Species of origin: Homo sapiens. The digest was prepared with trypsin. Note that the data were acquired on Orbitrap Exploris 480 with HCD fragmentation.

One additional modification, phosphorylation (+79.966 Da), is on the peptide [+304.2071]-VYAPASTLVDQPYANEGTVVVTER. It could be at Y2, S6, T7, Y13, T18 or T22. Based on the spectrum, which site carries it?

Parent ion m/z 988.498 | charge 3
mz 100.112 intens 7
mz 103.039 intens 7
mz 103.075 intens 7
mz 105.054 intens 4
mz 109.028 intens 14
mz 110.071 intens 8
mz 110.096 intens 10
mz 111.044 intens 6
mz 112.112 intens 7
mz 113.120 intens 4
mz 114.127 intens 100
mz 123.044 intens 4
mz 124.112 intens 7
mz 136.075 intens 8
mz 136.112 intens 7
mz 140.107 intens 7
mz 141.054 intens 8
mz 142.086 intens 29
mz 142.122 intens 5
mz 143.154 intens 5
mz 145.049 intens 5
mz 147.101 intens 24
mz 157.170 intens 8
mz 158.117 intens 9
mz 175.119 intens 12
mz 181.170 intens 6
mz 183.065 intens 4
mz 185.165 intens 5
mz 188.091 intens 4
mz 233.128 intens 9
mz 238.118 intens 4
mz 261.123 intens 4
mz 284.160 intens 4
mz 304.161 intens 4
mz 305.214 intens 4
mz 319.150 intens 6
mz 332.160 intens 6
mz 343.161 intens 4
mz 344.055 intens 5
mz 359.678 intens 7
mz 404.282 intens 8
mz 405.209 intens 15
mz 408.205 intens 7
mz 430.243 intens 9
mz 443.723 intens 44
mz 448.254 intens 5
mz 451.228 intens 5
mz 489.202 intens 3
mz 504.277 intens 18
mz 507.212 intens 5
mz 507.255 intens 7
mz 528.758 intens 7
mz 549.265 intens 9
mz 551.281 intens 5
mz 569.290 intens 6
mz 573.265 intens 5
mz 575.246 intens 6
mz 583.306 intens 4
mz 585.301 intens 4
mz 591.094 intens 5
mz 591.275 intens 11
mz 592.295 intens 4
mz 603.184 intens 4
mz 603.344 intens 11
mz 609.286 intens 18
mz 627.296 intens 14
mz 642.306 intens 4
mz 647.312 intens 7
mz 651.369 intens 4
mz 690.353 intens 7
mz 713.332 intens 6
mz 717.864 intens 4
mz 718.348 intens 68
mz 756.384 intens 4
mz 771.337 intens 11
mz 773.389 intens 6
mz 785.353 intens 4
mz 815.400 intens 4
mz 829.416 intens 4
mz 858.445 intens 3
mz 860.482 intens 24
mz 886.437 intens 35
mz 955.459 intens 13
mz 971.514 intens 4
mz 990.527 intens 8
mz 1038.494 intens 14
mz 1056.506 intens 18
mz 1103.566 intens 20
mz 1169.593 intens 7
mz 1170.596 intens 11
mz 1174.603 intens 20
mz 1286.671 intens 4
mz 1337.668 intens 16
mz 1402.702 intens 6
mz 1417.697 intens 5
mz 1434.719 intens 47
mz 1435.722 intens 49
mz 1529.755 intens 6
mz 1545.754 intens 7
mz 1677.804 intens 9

Site = Y2; peptide = [+304.2071]-VY[+79.9663]APASTLVDQPYANEGTVVVTER. ion(s): b_2 at 647.312, b_3 at 718.348 and b_5 at 886.437 | fits: Y2 | does not fit: S6. Y2 accounts for b_2 at 647.312, b_3 at 718.348 and b_5 at 886.437, which T7 cannot do. Supporting ion data: b_3 at 718.348, b_5 at 886.437 and y_13 at 1434.719. Fit: Y2, not Y13.

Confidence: confident
Marked peaks:
ion	m/z
b_3	718.35
y_13 isotope	1435.72
y_13	1434.72
b_5	886.44
y_8	860.48
y_10	1103.57
y_11	1174.60
y_4	504.28
b_7-H2O	1056.51
y_12	1337.67
y_3	405.21
b_6-H2O	955.46
y_1	175.12
y_5	603.34
b_8-H2O isotope	1170.60
y_15	1677.80
b_1	404.28
imm. Y	136.08
b_8-H2O	1169.59
y_14-NH3	1545.75
a_3	690.35
b_2	647.31
int PYA	332.16
b_11	1529.76
int PYANE	575.25
y_13-NH3	1417.70
b_4	815.40
y_9-H2O	971.51
int VDQ	343.16
b_9	1286.67
whole tag	305.21
y_2	304.16
y_13²⁺	717.86
a_5	858.45